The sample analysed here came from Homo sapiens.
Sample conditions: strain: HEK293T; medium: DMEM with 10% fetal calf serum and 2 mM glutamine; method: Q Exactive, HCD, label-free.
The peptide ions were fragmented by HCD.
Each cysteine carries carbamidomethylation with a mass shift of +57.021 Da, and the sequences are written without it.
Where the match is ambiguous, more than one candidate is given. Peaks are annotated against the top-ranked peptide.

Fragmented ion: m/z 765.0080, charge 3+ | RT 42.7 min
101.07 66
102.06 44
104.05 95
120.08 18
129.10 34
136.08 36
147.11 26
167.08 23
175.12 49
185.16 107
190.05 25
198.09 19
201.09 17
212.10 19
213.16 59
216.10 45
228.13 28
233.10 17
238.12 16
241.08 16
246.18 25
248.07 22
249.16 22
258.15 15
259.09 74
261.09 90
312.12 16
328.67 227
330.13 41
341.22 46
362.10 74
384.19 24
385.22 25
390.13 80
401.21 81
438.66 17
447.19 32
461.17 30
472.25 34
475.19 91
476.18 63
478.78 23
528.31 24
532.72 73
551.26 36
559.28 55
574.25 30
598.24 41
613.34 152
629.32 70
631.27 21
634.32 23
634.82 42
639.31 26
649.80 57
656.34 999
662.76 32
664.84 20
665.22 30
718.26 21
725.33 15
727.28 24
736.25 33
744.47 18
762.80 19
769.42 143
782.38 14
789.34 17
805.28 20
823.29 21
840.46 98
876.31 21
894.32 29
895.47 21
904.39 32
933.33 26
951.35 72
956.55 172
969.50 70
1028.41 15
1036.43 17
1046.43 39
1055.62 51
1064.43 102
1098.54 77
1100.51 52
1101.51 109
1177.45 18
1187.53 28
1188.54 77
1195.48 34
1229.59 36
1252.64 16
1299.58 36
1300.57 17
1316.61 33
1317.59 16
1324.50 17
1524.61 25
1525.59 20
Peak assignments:
102.06,immonium E
104.05,immonium M
175.12,y1+
198.09,internal-SAG-H2O
201.09,internal-EA
216.10,internal-SAG
233.10,internal-ME-CO
241.08,internal-EE-H2O
248.07,b2+
259.09,internal-EE
261.09,internal-ME
312.12,internal-EEA-H2O
328.67,y6++
330.13,internal-EEA
384.19,y3-NH3+
385.22,y7++
390.13,internal-MEE
401.21,y3+
461.17,internal-MEEA
472.25,y4+
559.28,y5+
639.31,y6-NH3+
656.34,y6+
665.22,b7+
736.25,b8+
769.42,y7+
805.28,b9-H2O+
823.29,b9+
840.46,y8+
876.31,b10-H2O+
894.32,b10+
933.33,b11-H2O+
951.35,b11+
969.50,y9+
1046.43,b12-H2O+
1064.43,b12+
1098.54,y10+
1177.45,b13-H2O+
1195.48,b13+
1229.59,y11+
1324.50,b14+
1524.61,b16+
Candidate peptides:
1. CSSGSGEASAGLMEEALPSAPER (confidence 99%)
Monoisotopic mass: 2291.9998 Da | Precursor error: +1.0 ppm | Explained intensity: 57% | Bond coverage: 16 of 22